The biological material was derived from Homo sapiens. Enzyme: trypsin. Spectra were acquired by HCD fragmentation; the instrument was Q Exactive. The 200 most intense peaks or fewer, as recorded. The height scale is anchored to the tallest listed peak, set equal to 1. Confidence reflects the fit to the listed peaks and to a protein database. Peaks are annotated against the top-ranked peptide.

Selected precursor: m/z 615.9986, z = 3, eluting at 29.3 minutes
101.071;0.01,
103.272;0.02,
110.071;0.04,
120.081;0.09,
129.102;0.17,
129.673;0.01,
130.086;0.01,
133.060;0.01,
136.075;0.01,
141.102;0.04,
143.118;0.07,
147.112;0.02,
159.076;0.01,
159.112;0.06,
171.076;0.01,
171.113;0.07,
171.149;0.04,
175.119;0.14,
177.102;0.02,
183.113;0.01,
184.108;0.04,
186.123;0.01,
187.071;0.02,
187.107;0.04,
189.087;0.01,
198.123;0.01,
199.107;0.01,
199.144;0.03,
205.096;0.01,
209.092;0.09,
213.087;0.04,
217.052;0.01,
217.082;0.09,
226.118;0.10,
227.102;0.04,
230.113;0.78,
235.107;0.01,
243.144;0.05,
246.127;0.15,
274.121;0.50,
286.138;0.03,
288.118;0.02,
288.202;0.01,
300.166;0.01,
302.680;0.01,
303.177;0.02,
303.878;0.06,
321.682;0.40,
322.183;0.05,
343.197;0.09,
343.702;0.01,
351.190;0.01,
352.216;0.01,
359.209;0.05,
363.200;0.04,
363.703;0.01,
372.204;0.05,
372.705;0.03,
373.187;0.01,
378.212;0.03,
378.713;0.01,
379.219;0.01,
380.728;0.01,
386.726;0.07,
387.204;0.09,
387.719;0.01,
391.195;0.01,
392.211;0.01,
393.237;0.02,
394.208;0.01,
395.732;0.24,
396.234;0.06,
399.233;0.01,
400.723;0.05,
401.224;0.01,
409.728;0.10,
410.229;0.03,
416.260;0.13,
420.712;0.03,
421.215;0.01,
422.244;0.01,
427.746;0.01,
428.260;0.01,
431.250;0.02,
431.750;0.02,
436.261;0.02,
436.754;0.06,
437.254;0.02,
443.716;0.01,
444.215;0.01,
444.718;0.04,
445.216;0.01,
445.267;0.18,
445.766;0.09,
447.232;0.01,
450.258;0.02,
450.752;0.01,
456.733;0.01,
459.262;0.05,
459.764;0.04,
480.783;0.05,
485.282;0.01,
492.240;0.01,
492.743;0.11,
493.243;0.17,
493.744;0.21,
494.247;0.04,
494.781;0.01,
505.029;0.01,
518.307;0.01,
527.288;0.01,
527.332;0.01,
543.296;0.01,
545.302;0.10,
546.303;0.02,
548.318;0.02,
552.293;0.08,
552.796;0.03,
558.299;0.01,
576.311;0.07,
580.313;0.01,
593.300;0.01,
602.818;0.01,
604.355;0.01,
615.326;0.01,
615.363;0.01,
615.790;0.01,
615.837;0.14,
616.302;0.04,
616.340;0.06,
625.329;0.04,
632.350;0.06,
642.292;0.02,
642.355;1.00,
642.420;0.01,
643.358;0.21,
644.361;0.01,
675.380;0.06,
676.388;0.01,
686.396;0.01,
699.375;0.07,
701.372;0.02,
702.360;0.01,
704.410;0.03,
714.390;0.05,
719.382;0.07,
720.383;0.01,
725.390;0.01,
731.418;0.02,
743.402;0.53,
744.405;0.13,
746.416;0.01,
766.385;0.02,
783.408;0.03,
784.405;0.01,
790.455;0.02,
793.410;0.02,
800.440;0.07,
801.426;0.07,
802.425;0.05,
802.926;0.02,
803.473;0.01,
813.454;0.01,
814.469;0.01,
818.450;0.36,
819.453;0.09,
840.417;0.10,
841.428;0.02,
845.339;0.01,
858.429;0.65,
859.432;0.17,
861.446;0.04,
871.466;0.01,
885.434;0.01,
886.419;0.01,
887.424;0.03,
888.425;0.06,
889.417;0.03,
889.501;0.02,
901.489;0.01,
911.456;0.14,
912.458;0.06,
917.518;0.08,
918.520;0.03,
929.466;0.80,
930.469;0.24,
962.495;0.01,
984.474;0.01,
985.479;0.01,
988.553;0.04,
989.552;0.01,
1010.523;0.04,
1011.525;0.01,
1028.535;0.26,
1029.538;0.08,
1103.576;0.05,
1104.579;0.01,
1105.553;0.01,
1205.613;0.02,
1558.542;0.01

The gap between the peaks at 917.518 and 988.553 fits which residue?
The interval measures 71.035 and matches alanine (A), residue mass 71.037.

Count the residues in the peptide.
Number of residues: 17.

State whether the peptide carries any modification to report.
No reportable modification.

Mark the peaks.
175.12 y(1) +R, 303.18 y(2) +Q, 416.26 y(3) +L, 545.30 y(4) +E, 642.36 y(5) +P, 321.68 y(5) 2+, 743.40 y(6) +T, 372.20 y(6) 2+, 858.43 y(7) +D, 929.47 y(8) +A, 1028.54 y(9) +V, 243.14 b(2) +NK, 300.17 b(3) +G, 428.26 b(4) +K, 485.28 b(5) +G, 632.35 b(6) +F, 719.38 b(7) +S, 818.45 b(8) +V, 409.73 b(8) 2+, 917.52 b(9) +V, 459.26 b(9) 2+, 988.55 b(10) +A, 494.78 b(10) 2+, 1103.58 b(11) +D, 552.29 b(11) 2+, 602.82 b(12) 2+ +T, 399.23 y(3)-NH3, 527.29 y(4)-H2O, 625.33 y(5)-NH3, 725.39 y(6)-H2O, 363.20 y(6)-H2O 2+, 840.42 y(7)-H2O, 420.71 y(7)-H2O 2+, 911.46 y(8)-H2O, 1010.52 y(9)-H2O, 226.12 b(2)-NH3, 701.37 b(7)-H2O, 702.36 b(7)-NH3, 351.19 b(7)-H2O 2+, 800.44 b(8)-H2O, 801.43 b(8)-NH3, 400.72 b(8)-H2O 2+, 450.26 b(9)-H2O 2+, 450.75 b(9)-NH3 2+, 604.36 a(6), 790.46 a(8), 143.12 int(VA-CO), 159.08 int(AD-CO), 159.11 int(SV-CO), 171.11 int(VA), 171.15 int(VV-CO), 177.10 int(GF-CO), 186.12 int(KG), 187.07 int(AD), 187.11 int(SV), 189.09 int(DT-CO), 199.11 int(TP), 199.14 int(VV), 205.10 int(GF), 209.09 int(PE-H2O), 217.08 int(DT), 227.10 int(PE), 235.11 int(FS), 286.14 int(VAD), 288.12 int(ADT), 391.20 int(GFSV), 101.07 immonium Q, 120.08 immonium F, 322.18 y(5) 2+ M+1, 363.70 y(6)-H2O 2+ M+1, 372.71 y(6) 2+ M+1, 401.22 b(8)-H2O 2+ M+1, 410.23 b(8) 2+ M+1, 421.22 y(7)-H2O 2+ M+1, 459.76 b(9) 2+ M+1, 546.30 y(4) M+1, 552.80 b(11) 2+ M+1, 643.36 y(5) M+1, 644.36 y(5) M+2, 720.38 b(7) M+1, 744.41 y(6) M+1, 802.43 b(8)-NH3 M+1, 819.45 b(8) M+1, 841.43 y(7)-H2O M+1, 859.43 y(7) M+1, 912.46 y(8)-H2O M+1, 918.52 b(9) M+1, 930.47 y(8) M+1, 989.55 b(10) M+1, 1011.53 y(9)-H2O M+1, 1029.54 y(9) M+1, 1104.58 b(11) M+1

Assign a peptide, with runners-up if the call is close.
NKGKGFSVVADTPELQR
How sure: secure, 99%

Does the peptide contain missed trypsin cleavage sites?
2 found, after K2 and K4.

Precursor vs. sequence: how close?
Error in ppm: -0.3 (calculated m/z 615.9988).